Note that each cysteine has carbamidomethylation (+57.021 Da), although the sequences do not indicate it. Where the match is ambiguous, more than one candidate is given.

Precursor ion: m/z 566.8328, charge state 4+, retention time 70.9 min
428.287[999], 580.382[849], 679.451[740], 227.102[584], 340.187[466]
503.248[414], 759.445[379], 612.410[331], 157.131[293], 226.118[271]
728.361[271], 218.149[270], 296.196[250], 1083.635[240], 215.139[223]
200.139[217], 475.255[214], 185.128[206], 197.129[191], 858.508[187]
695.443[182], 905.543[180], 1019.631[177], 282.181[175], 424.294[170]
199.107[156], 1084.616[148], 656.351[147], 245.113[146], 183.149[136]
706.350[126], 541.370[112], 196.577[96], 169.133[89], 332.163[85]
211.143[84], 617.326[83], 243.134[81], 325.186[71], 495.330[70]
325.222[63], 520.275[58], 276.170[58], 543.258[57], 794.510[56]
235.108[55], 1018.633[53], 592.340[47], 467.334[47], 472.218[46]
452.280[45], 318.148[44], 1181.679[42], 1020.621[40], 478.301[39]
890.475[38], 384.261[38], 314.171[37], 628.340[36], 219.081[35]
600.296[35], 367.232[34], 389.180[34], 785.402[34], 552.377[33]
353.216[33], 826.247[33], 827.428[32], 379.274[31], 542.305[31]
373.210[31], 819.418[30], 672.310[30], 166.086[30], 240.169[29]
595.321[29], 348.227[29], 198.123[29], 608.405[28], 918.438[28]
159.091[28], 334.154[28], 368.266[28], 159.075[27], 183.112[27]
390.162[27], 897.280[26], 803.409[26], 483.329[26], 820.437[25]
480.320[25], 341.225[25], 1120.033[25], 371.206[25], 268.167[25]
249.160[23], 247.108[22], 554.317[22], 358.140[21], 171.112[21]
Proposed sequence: ALAKPVVPEIYPQVM(ox)AIPIAK
Probability correct: 99%
Not ruled out: nothing close
Modified residues: oxidation on M15 | Molecular formula: C107H178N24O27S | Calculated mass: 2263.3014 Da | Backbone bonds with an ion: 13 of 20 | Observed mass: 2263.302 Da | Stretches of unproven order: A1-L2, A3-K4, P5-V6, P8-E9, P12-Q13, P18-I19, A20-K21
Fragment matches: y2 218.149, y4 428.287, y5 541.370, y6 612.410, y7 759.445, y8 858.508, y10 1083.635, b2 185.128, b4 384.261, b6 580.382, b7 679.451, b9 905.543, b10 1018.633, b11 1181.679, y2-H2O 200.139, y7-CH4SO 695.443, y8-CH4SO 794.510, y10-CH4SO 1019.631, b4-NH3 367.232, b6-NH3++ 282.181, a2 157.131, int(PV-CO) 169.133, int(IP-CO) 183.149, int(PV) 197.129, int(PQ-CO) 198.123, int(PE-CO) 199.107, int(IP) 211.143, int(EI-CO) 215.139, int(M(ox)A) 219.081, int(PQ) 226.118, int(PE) 227.102, int(EI) 243.134, int(PVV) 296.196, int(VM(ox)A) 318.148, int(PQV) 325.186, int(KPV) 325.222, int(M(ox)AI) 332.163, int(PEI) 340.187, int(YPQ) 389.180, int(KPVV) 424.294, int(PEIY) 503.248, int(PQVM(ox)A) 543.258, int(PEIYPQ) 728.361

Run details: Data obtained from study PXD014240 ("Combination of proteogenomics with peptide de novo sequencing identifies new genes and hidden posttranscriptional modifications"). Source species: Sordaria macrospora. Recorded for this sample: strain: R19027 (wild type); genotype: wild type; genome: PRJNA391581; material: mycelium; time: 7 days; medium: BMM liquid medium; method: trypsin digestion, pH 8. The protease here was trypsin.